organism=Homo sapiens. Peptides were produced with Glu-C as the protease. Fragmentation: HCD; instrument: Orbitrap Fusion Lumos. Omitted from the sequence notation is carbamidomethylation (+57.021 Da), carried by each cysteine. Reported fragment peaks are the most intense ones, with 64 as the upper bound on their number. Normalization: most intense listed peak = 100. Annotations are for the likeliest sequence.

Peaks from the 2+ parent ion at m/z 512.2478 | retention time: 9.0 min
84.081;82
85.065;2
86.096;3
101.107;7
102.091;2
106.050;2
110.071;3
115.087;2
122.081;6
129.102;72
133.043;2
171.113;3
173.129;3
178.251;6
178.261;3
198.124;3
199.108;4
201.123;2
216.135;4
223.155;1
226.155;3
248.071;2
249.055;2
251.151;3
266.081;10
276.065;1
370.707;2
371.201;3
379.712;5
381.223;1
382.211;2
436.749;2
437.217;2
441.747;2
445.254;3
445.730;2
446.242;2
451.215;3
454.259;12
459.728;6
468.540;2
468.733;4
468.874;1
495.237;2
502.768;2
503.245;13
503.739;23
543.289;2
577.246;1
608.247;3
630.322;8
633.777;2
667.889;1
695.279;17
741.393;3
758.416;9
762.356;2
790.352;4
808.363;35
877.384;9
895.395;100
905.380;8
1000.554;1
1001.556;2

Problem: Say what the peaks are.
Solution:
m/z 84.081: imm. K-NH3
m/z 86.096: imm. L/I
m/z 101.107: a1
m/z 106.050: y1
m/z 133.043: imm. C(cam)
m/z 173.129: internal-SL-CO
m/z 198.124: b2-H2O
m/z 199.108: b2-NH3
m/z 201.123: internal-SL
m/z 216.135: b2
m/z 248.071: y2-H2O
m/z 266.081: y2
m/z 276.065: internal-DC
m/z 370.707: b7-H2O 2+
m/z 371.201: b7-NH3 2+
m/z 379.712: b7 2+
m/z 451.215: b8-NH3 2+
m/z 459.728: b8 2+
m/z 503.245: precursor-H2O 2+
m/z 503.739: precursor-NH3 2+
m/z 608.247: y5
m/z 695.279: y6
m/z 741.393: b7-NH3
m/z 758.416: b7
m/z 790.352: y7-H2O
m/z 808.363: y7
m/z 877.384: y8-H2O
m/z 895.395: y8

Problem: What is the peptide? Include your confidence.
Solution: KSLSRADCS
Probability: 99%

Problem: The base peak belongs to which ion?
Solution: m/z 895.395 represents y8, namely the last 8 residues (SLSRADCS), charge 1+.

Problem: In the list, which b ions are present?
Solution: b2, b7 and b8.

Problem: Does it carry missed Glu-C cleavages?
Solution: Count: 0.